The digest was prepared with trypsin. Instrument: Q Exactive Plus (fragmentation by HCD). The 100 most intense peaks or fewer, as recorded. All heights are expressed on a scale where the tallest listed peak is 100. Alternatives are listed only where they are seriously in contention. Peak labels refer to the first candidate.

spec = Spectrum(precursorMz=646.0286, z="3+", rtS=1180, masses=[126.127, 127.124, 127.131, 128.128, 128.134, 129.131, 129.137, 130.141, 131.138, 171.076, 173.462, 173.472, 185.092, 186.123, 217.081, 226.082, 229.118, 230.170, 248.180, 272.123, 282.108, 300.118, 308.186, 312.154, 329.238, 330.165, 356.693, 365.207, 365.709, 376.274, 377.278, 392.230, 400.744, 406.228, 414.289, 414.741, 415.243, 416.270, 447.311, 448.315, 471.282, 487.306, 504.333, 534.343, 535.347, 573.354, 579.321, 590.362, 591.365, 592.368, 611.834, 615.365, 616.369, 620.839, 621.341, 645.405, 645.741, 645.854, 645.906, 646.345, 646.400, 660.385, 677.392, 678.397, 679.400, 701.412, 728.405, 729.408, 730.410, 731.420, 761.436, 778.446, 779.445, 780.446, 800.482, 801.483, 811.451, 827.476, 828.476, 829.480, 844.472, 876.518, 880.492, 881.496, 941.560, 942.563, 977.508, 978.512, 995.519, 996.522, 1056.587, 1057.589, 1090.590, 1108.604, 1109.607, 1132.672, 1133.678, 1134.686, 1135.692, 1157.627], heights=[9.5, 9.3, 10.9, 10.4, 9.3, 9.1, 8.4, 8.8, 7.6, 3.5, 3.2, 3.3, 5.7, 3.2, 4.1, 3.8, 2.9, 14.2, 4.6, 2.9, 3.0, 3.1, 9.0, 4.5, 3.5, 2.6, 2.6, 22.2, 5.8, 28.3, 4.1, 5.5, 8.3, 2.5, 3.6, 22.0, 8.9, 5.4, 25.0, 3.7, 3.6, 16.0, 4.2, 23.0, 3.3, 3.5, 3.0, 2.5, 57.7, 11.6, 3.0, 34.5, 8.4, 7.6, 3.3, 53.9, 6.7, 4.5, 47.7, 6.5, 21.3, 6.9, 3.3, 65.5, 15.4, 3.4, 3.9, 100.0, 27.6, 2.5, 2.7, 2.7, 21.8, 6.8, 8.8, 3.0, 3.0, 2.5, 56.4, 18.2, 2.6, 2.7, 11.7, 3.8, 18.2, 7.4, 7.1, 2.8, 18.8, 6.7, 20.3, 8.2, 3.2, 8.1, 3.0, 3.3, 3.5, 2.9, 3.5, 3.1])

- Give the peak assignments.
  126.127: reporter, 127.124: reporter, 127.131: reporter, 128.128: reporter, 128.134: reporter, 129.131: reporter, 129.137: reporter, 130.141: reporter, 131.138: reporter, 217.081: DT internal, 229.118: LD internal, 230.170: whole tag, 312.154: LDT-H2O internal, 329.238: b(1), 330.165: LDT internal, 376.274: y(1), 377.278: y(1) 13C, 416.270: b(2), 447.311: y(2), 448.315: y(2) 13C, 487.306: b(3), 534.343: y(3), 535.347: y(3) 13C, 573.354: y(4)-H2O, 591.365: y(4), 592.368: y(4) 13C, 615.365: b(4), 616.369: b(4) 13C, 660.385: y(5)-H2O, 678.397: y(5), 679.400: y(5) 13C, 701.412: a(5), 729.408: b(5), 730.410: b(5) 13C, 731.420: b(5) 13C2, 761.436: y(6)-H2O, 779.445: y(6), 780.446: y(6) 13C, 800.482: a(6), 801.483: a(6) 13C, 811.451: b(6)-NH3, 828.476: b(6), 829.480: b(6) 13C, 880.492: y(7), 881.496: y(7) 13C, 941.560: b(7), 942.563: b(7) 13C, 977.508: y(8)-H2O, 978.512: y(8)-H2O 13C, 995.519: y(8), 996.522: y(8) 13C, 1056.587: b(8), 1057.589: b(8) 13C, 1090.590: y(9)-H2O, 1108.604: y(9), 1109.607: y(9) 13C, 1157.627: b(9)

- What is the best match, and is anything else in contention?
  [+229.1629]-VSAQNVLDTTSGSAK[+229.1629] (99%)

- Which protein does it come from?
  Phosphatase 2C-like protein (CTHT_0026620, G0S6L3, Chaetomium thermophilum), residues 518 to 532.

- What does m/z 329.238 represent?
  For m/z 329.238, the assignment is b(1): the first residue (V), charge 1+.

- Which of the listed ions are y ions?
  y1, y2, y3, y4, y5, y6, y7, y8 and y9.

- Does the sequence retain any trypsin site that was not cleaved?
  Missed cleavages: none.